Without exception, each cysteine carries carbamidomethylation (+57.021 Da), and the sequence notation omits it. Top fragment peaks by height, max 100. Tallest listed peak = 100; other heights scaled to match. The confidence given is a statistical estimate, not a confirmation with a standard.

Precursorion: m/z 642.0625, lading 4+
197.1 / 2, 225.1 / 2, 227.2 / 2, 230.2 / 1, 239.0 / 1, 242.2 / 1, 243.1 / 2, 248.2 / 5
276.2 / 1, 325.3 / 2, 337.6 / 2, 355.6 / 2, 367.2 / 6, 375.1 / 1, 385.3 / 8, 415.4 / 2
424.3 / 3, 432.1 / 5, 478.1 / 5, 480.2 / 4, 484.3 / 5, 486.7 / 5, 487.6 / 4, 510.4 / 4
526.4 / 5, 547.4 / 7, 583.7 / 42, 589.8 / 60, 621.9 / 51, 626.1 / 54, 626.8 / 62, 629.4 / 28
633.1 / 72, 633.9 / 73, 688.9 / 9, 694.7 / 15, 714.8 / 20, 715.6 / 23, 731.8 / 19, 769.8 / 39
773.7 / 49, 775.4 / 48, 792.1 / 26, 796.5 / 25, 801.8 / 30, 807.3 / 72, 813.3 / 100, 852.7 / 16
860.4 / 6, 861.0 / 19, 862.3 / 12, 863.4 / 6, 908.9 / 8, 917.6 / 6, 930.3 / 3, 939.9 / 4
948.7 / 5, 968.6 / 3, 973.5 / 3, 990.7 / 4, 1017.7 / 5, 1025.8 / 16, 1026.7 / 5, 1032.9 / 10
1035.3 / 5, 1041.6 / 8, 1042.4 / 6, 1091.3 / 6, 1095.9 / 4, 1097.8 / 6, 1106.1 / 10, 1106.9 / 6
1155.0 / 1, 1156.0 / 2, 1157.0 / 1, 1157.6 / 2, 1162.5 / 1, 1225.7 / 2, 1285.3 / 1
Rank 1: KLLEGEESRLESGM(+15.99)QNM(+31.99)SIHTK
Chance of being right: 85%
Modifications: oxidation on M14 and dioxidation on M17
Matched intensity: 47%
Backbone bonds with an ion: 11 of 21
Protein: Keratin, type II cytoskeletal 8 (KRT8, P05787)
Location: 393-414
Precursor neutral mass: 2564.221 Da
Order not shown by the fragments: G5-E6, S8-G13, M14-Q15, N16-I19
Marked peaks:
ion	m/z
b2-NH3	225.1
b2	242.2
y2	248.2
y3-H2O	367.2
y3	385.3
b4	484.3
y15³⁺	589.8
b11-H2O²⁺	633.9
y18³⁺	694.7
b13²⁺	714.8
y19-H2O³⁺	731.8
b20³⁺	773.7
y20³⁺	775.4
b21³⁺	807.3
y21³⁺	813.3
b15²⁺	852.7
y7	862.3
y7 iso1	863.4
y16²⁺	948.7
y8-NH3	973.5
y18-H2O²⁺ or y18-NH3²⁺	1032.9
y18²⁺	1041.6
b19²⁺	1091.3
y19²⁺	1106.1

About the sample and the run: The sample originates from Homo sapiens. Recorded for this sample: strain: MCF-7; material: cells; extract: immunoprecipitate, in-gel trypsin digest. The proteins were cleaved with trypsin. Fragment masses are of low resolution, good to about 0.5 m/z.